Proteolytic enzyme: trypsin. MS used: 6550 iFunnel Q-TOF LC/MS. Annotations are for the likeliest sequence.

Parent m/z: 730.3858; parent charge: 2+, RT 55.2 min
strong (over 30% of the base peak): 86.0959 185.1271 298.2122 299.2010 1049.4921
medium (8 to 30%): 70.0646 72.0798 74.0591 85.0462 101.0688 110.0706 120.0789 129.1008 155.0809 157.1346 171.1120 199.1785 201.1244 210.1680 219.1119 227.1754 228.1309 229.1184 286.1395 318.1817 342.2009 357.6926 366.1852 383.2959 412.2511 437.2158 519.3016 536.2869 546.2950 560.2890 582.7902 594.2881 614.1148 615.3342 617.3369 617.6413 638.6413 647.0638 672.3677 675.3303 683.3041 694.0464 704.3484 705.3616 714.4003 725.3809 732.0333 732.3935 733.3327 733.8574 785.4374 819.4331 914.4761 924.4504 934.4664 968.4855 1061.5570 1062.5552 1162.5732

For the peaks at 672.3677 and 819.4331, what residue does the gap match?
That is a gap of 147.0654, so it matches phenylalanine (F) (residue mass 147.0684).

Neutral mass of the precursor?
Using (m/z − 1.00728) × 2, the mass is 1458.757 Da.

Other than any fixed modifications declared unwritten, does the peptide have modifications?
No, nothing to report.

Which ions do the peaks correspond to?
70.06 → imm P
86.10 → imm L/I
120.08 → imm F
157.13 → a2
185.13 → b2
298.21 → b3
342.20 → int. LID
672.37 → y6
819.43 → y7
934.47 → y8
1049.49 → y9
1162.57 → y10

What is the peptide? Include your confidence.
AILIDDFPIASER
How sure: 0.99
Lower-ranked matches: none

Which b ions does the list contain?
b2 and b3.

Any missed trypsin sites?
Missed cleavages: none.